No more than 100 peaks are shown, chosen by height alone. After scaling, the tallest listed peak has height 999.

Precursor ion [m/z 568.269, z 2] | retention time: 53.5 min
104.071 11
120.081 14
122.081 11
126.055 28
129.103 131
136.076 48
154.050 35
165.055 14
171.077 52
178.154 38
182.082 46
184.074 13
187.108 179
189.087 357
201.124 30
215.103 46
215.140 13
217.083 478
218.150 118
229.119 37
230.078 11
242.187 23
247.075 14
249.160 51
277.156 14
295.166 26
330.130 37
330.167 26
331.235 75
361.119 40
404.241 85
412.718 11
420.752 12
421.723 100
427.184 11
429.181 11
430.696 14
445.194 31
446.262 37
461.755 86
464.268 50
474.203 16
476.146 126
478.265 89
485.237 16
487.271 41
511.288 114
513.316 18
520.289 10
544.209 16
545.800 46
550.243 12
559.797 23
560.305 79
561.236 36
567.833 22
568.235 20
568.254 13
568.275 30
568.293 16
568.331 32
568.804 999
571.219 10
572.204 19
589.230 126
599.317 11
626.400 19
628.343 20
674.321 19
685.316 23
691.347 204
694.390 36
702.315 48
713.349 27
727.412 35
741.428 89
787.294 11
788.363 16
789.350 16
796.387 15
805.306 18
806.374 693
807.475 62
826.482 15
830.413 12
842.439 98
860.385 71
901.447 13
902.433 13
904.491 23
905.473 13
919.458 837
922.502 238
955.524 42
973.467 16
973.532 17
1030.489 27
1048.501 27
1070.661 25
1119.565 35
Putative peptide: SEIDMNDIKA, confident
Mods: none; Formula: C46H78N12O19S; Backbone bonds with an ion: 8 of 9; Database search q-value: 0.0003; From protein: Annexin A1 (ANXA1, P04083); Species: Homo sapiens; Residues whose order the peaks leave open: K9-A10
Peak identities: 189.087 = a2 | 201.124 = y2-17 | 217.083 = b2 | 218.150 = y2 | 229.119 = internal ID | 230.078 = internal ND | 242.187 = internal IK | 247.075 = internal DM | 330.167 = b3 | 331.235 = y3 | 361.119 = internal DMN | 427.184 = b4-18 | 445.194 = b4 | 446.262 = y4 | 474.203 = internal IDMN | 476.146 = internal DMND | 560.305 = y5 | 674.321 = y6-17 | 691.347 = y6 | 787.294 = b7-18 | 788.363 = y7-18 | 789.350 = y7-17 | 805.306 = b7 | 806.374 = y7 | 901.447 = y8-18 | 902.433 = y8-17 | 919.458 = y8 | 1030.489 = y9-18 | 1048.501 = y9
Probable second peptide in the scan: DVDIRKDLY, 2+, precursor 568.80. Ions: 182.082 = y1 | 215.103 = b2 | 295.166 = y2 | 330.130 = b3 | 599.317 = b5 | 694.390 = y5 | 727.412 = b6 | 807.475 = y6 | 842.439 = b7 | 922.502 = y7 | 955.524 = b8

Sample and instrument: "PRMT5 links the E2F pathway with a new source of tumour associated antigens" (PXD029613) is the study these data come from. The sample derives from Homo sapiens. Experimental condition: strain: HCT116; material: colon cancer cells. No protease step here; the peptides were measured undigested. The data come from Orbitrap Fusion Lumos.